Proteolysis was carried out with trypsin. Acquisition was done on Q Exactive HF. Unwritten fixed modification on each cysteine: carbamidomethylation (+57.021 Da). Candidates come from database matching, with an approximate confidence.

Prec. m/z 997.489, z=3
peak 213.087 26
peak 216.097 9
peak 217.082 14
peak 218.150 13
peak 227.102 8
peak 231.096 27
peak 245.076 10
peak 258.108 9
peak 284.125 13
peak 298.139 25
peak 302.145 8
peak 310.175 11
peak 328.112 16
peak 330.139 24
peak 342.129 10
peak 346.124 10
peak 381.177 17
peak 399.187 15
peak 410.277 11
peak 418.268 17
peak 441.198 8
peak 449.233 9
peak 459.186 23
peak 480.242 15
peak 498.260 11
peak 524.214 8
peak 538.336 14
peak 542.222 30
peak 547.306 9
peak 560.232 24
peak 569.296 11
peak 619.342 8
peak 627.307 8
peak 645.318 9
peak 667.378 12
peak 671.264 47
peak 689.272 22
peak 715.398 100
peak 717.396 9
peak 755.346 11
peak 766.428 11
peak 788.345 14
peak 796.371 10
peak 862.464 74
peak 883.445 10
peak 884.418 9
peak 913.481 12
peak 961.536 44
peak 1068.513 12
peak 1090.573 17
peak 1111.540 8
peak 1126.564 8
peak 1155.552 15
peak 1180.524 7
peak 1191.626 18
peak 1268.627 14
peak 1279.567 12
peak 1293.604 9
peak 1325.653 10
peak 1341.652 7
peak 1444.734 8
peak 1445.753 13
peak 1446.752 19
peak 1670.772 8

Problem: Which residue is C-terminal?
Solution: Lysine, written K.

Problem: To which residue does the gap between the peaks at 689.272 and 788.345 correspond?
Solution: A difference of 99.073 is observed; it matches valine (V), residue mass 99.068.

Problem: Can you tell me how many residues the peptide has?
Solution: Residues: 27.

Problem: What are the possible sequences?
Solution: (pyro)-QFAETEVKPLAQETDETEVFPAETVAK
Probability correct: 0.99
Not ruled out: n/a

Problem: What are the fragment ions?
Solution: 213.087 -> internal ET-H2O, 217.082 -> internal TD, 218.150 -> y(2), 231.096 -> internal ET, 245.076 -> internal DE, 258.108 -> internal QE, 298.139 -> internal PAE, 302.145 -> a(3), 328.112 -> internal ETD-H2O, 330.139 -> b(3), 346.124 -> internal ETD, 399.187 -> internal PAET, 410.277 -> internal KPLA, 418.268 -> y(4), 459.186 -> b(4), 542.222 -> b(5)-H2O, 547.306 -> y(5), 560.232 -> b(5), 671.264 -> b(6)-H2O, 689.272 -> b(6), 715.398 -> y(7), 788.345 -> b(7), 862.464 -> y(8), 961.536 -> y(9), 1090.573 -> y(10), 1126.564 -> b(10), 1191.626 -> y(11), 1325.653 -> b(12), 1670.772 -> b(15)

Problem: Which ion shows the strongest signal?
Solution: That's y(7) at m/z 715.398, in other words the last 7 residues (PAETVAK), charge 1+.

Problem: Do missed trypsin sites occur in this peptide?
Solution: Zero.